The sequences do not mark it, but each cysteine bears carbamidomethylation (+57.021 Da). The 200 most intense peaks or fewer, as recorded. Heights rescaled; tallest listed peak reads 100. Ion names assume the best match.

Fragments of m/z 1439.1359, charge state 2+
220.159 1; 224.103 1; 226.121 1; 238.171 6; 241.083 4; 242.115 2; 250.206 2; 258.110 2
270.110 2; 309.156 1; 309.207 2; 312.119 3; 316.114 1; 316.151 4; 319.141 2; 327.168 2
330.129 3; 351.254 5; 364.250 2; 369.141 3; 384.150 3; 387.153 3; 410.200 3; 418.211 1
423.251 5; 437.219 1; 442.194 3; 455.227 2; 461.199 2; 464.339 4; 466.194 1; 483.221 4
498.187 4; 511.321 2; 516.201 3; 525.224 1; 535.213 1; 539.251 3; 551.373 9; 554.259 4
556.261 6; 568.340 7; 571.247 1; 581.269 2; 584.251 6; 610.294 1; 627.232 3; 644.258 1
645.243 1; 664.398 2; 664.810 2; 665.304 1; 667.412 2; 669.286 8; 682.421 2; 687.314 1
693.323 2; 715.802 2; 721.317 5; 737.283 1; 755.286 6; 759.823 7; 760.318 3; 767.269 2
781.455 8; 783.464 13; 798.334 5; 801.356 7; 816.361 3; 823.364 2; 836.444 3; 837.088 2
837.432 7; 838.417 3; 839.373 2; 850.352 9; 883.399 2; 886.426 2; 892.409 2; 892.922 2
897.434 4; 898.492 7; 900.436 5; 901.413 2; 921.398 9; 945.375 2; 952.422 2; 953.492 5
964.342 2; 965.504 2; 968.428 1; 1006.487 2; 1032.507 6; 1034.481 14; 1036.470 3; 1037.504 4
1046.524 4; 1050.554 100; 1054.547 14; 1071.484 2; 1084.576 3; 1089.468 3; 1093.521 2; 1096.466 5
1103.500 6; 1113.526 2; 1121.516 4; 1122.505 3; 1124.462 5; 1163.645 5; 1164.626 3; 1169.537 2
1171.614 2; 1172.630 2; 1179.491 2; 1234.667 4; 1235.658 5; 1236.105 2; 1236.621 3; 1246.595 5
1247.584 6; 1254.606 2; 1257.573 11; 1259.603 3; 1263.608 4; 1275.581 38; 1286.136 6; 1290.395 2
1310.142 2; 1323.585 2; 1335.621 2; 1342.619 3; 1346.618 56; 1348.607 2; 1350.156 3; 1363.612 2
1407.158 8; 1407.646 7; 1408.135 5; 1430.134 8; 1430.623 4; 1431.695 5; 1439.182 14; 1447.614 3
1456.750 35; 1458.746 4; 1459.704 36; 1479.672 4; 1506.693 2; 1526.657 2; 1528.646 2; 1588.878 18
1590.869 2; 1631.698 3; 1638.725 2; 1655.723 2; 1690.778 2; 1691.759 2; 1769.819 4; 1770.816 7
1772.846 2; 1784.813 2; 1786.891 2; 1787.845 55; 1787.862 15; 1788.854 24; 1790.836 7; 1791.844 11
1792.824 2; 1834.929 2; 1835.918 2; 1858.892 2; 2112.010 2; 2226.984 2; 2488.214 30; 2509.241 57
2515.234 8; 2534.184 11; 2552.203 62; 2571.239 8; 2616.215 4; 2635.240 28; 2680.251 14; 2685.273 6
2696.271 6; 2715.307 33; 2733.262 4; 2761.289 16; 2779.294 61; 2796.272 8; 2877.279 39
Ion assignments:
ion	m/z
y2 +SK(+4.03)	238.171
y3 +L	351.254
y4 +L	464.339
y5 +S	551.373
y6 +M	682.421
y7 +T	783.464
y8 +D	898.492
y10 +SV	1084.576
y11 +S	1171.614
y14 +PTS	1456.750
y15 +K(+4.03)	1588.878
y17 +MD	1834.929
y20 2+ +DEM(+15.99)	1113.526
y23 +PTQ	2552.203
b7	767.269
y2-H2O	220.159
y6-H2O	664.398
y23-CH4SO	2488.214
y23-H2O	2534.184
y24-H2O	2635.240
y25-H2O 2+	1346.618
b6-H3PO4	554.259
b7-H3PO4	669.286
b8-H3PO4	798.334
b9-H3PO4	945.375
precursor-H2O 2+	1430.134
precursor	2877.279
internal PTQ-H2O	309.156
internal VDT	316.151
internal PTQ	327.168
internal PTQD	442.194
precursor-H2O 2+ isotope	1430.623
y17 isotope	1835.918
Ranking:
1) S(+79.97)GTPTQDEM(+15.99)MDK(+4.03)PTSSSVDTMSLLSK(+4.03) - probable, 95%
Modifications: phosphorylation on S1, oxidation on M9, a SILAC label on K12 and a SILAC label on K26 | Chemical formula: C112H182[2H]8N29O50PS3 | Monoisotopic mass: 2876.2618 Da | Precursor error: -1.6 ppm | Share of listed intensity explained: 28% | Source protein: Regulation of nuclear pre-mRNA domain-containing protein 2 (RPRD2, Q5VT52) | Order not fixed by the main ion series: S1-T3, P4-Q6, E8-M9, M10-D11, P13-S15, S17-V18, S25-K26

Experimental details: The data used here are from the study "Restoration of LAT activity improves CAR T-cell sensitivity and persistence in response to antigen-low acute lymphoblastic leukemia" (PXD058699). Source organism: Homo sapiens. The protease here was trypsin. Source instrument: Q Exactive HF-X. Processing: isotope clusters collapsed and converted to charge 1; other peaks left as measured.